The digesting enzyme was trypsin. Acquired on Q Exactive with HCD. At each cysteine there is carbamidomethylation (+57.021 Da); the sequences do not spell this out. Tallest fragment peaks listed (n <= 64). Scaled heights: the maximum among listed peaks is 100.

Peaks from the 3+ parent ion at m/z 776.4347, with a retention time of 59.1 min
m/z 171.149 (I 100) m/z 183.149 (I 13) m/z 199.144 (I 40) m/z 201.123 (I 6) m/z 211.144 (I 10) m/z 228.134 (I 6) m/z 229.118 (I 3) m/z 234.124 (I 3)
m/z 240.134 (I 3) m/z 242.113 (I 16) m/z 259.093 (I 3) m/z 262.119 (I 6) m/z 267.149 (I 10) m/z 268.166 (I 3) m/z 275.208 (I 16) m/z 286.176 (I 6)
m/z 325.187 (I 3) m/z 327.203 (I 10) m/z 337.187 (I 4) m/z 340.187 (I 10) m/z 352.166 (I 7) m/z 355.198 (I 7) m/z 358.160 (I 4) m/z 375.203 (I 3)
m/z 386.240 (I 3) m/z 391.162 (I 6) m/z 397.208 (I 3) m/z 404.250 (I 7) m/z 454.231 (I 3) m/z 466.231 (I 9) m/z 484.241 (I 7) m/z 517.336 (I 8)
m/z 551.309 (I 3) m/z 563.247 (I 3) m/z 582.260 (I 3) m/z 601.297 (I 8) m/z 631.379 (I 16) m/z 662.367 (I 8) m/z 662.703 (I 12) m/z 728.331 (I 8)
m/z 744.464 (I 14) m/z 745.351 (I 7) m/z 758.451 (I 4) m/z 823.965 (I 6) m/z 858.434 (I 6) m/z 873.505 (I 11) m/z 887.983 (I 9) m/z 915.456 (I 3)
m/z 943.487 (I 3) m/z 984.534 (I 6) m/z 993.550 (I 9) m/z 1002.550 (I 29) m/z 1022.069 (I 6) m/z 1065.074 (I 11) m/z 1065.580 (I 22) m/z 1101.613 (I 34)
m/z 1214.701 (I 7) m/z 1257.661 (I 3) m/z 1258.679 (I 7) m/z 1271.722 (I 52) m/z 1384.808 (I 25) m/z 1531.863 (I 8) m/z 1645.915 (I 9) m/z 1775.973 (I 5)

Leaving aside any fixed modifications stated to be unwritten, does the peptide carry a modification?
No, nothing to report.

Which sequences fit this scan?
1. VVSGPLENFIGIVEEINLEKK | 99%

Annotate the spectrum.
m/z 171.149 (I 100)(a2) m/z 183.149 (I 13)(int. PL-CO) m/z 199.144 (I 40)(b2) m/z 201.123 (I 6)(int. VE-CO) m/z 211.144 (I 10)(int. PL) m/z 228.134 (I 6)(int. IN) m/z 229.118 (I 3)(int. VE) m/z 234.124 (I 3)(int. NF-CO)
m/z 240.134 (I 3)(?) m/z 242.113 (I 16)(int. SGP) m/z 259.093 (I 3)(int. EE) m/z 262.119 (I 6)(int. NF) m/z 267.149 (I 10)(?) m/z 268.166 (I 3)(b3-H2O) m/z 275.208 (I 16)(y2) m/z 286.176 (I 6)(b3)
m/z 325.187 (I 3)(b4-H2O) m/z 327.203 (I 10)(?) m/z 337.187 (I 4)(?) m/z 340.187 (I 10)(int. PLE) m/z 352.166 (I 7)(?) m/z 355.198 (I 7)(int. SGPL) m/z 358.160 (I 4)(int. VEE) m/z 375.203 (I 3)(int. NFI)
m/z 386.240 (I 3)(y3-H2O) m/z 391.162 (I 6)(int. ENF) m/z 397.208 (I 3)(int. GPLE) m/z 404.250 (I 7)(y3) m/z 454.231 (I 3)(int. PLEN) m/z 466.231 (I 9)(?) m/z 484.241 (I 7)(?) m/z 517.336 (I 8)(y4)
m/z 551.309 (I 3)(y9^2+) m/z 563.247 (I 3)(?) m/z 582.260 (I 3)(?) m/z 601.297 (I 8)(int. PLENF) m/z 631.379 (I 16)(y5) m/z 662.367 (I 8)(?) m/z 662.703 (I 12)(?) m/z 728.331 (I 8)(?)
m/z 744.464 (I 14)(y6) m/z 745.351 (I 7)(?) m/z 758.451 (I 4)(?) m/z 823.965 (I 6)(?) m/z 858.434 (I 6)(?) m/z 873.505 (I 11)(y7) m/z 887.983 (I 9)(y15^2+) m/z 915.456 (I 3)(?)
m/z 943.487 (I 3)(b9) m/z 984.534 (I 6)(y8-H2O) m/z 993.550 (I 9)(?) m/z 1002.550 (I 29)(y8) m/z 1022.069 (I 6)(?) m/z 1065.074 (I 11)(y19^2+) m/z 1065.580 (I 22)(y19^2+ iso1) m/z 1101.613 (I 34)(y9)
m/z 1214.701 (I 7)(y10) m/z 1257.661 (I 3)(?) m/z 1258.679 (I 7)(?) m/z 1271.722 (I 52)(y11) m/z 1384.808 (I 25)(y12) m/z 1531.863 (I 8)(y13) m/z 1645.915 (I 9)(y14) m/z 1775.973 (I 5)(?)

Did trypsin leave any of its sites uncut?
1 found, after K20.

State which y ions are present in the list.
y2, y3, y4, y5, y6, y7, y8, y9, y10, y11, y12, y13, y14, y15 and y19.